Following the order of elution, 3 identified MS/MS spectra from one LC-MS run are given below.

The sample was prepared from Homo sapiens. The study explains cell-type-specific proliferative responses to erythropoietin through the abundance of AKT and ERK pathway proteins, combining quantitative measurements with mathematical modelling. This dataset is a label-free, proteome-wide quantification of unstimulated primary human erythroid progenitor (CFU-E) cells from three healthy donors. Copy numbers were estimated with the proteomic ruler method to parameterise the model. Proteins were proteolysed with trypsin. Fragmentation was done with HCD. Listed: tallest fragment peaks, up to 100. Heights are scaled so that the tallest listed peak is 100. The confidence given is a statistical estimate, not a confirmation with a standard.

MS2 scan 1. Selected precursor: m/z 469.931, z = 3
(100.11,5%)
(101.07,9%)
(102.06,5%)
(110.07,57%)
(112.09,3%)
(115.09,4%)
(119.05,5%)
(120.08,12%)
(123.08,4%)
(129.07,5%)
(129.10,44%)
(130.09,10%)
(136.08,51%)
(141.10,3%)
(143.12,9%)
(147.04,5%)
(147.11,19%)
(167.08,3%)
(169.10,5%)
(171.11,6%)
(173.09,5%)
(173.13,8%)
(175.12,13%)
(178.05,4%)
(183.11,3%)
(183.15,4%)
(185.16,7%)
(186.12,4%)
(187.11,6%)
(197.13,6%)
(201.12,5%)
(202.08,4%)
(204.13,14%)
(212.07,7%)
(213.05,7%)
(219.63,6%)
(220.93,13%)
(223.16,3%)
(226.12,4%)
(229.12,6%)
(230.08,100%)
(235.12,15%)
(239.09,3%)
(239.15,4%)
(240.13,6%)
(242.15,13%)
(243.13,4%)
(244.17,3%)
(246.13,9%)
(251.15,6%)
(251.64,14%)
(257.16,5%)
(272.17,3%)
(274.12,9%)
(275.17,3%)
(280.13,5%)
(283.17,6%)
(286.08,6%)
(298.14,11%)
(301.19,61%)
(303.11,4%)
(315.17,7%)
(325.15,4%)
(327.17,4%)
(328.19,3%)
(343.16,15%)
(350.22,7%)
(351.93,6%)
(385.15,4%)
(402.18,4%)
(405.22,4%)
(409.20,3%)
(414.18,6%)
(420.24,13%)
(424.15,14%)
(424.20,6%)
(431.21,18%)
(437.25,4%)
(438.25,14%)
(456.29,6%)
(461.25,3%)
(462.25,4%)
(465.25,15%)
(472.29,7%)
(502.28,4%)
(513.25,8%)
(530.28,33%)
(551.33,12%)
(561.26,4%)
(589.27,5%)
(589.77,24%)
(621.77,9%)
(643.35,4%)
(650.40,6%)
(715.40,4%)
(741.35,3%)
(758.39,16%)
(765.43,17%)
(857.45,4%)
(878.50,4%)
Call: [+43.0058]-KQMVIDVLHPGK, firm
Labelled peaks:
101.07	immonium Q
110.07	immonium H
129.10	y1-H2O
130.09	y1-NH3
147.11	y1
186.12	y2-H2O
187.11	y2-NH3
204.13	y2
219.63	y4²⁺
272.17	a2
283.17	y3-H2O
301.19	y3
328.19	VID internal
350.22	VLH internal
405.22	LHPG internal
414.18	b3-NH3
420.24	y4-H2O
431.21	b3
438.25	y4
465.25	DVLH internal
502.28	a4
513.25	b4-NH3
530.28	b4
551.33	y5
650.40	y6
741.35	b6-NH3
758.39	b6
765.43	y7
857.45	b7
878.50	y8

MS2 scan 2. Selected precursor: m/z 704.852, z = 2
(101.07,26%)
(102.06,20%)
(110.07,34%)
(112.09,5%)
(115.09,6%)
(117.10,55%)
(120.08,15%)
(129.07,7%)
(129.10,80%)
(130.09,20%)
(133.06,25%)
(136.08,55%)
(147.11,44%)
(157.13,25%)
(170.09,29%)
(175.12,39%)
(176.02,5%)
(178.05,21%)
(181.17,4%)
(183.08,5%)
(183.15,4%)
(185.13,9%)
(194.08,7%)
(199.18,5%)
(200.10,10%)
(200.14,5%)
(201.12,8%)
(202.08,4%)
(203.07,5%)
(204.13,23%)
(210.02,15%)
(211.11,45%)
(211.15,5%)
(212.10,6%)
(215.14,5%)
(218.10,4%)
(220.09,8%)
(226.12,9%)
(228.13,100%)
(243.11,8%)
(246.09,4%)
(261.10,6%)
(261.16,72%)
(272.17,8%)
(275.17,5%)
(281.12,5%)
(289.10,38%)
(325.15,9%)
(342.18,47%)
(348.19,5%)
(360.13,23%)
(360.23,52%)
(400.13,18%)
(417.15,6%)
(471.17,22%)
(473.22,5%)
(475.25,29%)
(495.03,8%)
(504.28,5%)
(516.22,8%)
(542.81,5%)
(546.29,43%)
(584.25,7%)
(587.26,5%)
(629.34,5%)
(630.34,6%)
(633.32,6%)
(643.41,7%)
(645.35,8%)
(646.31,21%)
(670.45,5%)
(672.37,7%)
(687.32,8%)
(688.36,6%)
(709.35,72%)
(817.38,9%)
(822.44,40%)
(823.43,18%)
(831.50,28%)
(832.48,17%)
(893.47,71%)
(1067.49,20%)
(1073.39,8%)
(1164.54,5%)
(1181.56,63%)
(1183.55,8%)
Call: [+43.0058]-VQNMALYADVGGK, firm
Labelled peaks:
101.07	immonium Q
115.09	a1
129.10	y1-H2O
130.09	y1-NH3
136.08	immonium Y
147.11	y1
204.13	y2
261.16	y3
348.19	ALY internal
360.23	y4
475.25	y5
516.22	b4
546.29	y6
587.26	b5
709.35	y7
822.44	y8
893.47	y9

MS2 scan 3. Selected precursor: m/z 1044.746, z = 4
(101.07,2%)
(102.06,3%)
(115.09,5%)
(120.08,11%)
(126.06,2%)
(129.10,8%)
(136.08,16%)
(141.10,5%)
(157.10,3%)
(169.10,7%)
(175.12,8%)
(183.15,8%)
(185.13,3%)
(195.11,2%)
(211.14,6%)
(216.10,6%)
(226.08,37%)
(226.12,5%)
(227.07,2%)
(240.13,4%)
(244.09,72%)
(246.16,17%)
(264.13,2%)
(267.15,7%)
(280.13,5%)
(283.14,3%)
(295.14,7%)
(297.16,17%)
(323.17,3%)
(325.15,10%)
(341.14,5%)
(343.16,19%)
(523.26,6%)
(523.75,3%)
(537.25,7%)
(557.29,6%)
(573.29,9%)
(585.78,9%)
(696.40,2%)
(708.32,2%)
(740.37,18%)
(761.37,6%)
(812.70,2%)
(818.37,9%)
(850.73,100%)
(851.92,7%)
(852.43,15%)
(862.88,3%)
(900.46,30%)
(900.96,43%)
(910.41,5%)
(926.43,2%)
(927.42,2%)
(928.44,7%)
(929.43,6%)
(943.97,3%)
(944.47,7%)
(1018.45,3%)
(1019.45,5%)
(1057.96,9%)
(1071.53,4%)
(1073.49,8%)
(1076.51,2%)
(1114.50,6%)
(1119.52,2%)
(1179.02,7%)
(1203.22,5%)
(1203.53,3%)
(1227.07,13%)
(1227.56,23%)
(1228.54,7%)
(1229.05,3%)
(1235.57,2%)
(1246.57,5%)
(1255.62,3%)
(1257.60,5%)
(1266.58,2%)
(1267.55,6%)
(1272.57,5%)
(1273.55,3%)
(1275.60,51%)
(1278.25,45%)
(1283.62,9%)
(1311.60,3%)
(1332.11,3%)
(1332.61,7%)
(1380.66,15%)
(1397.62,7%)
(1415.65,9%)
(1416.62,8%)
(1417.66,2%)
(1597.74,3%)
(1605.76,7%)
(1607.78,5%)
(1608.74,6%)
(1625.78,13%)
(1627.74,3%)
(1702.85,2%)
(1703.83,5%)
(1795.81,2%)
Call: ENVPENSRPATGYPLPPQIFNESQYRGDYDAFFEAR picked at isotope +1, good
Labelled peaks:
101.07	immonium Q
102.06	a1
120.08	immonium F
136.08	immonium Y
141.10	PA-CO internal
169.10	PA internal
175.12	y1
183.15	PL-CO internal
195.11	PP internal
211.14	PL internal
216.10	a2
226.08	b2-H2O
226.12	PQ internal
227.07	b2-NH3
244.09	b2
246.16	y2
267.15	FF-CO internal
295.14	FF internal
323.17	PPQ internal
325.15	b3-H2O
341.14	PEN internal
343.16	b3
708.32	b13²⁺
740.37	y6
818.37	y20³⁺
850.73	y21³⁺
862.88	y14²⁺
926.43	b8
927.42	y15²⁺
1018.45	y8
1019.45	y8+i
1057.96	y17²⁺
1076.51	b10-H2O
1114.50	y18²⁺
1227.07	y20²⁺
1227.56	y20²⁺+i
1235.57	b12-NH3
1266.58	y21-H2O²⁺
1275.60	y21²⁺
1278.25	y33³⁺
1332.11	y22²⁺
1332.61	y22²⁺+i
1380.66	y23²⁺
1397.62	b13-H2O
1415.65	b13
1607.78	b15-H2O
1608.74	b15-NH3
1625.78	b15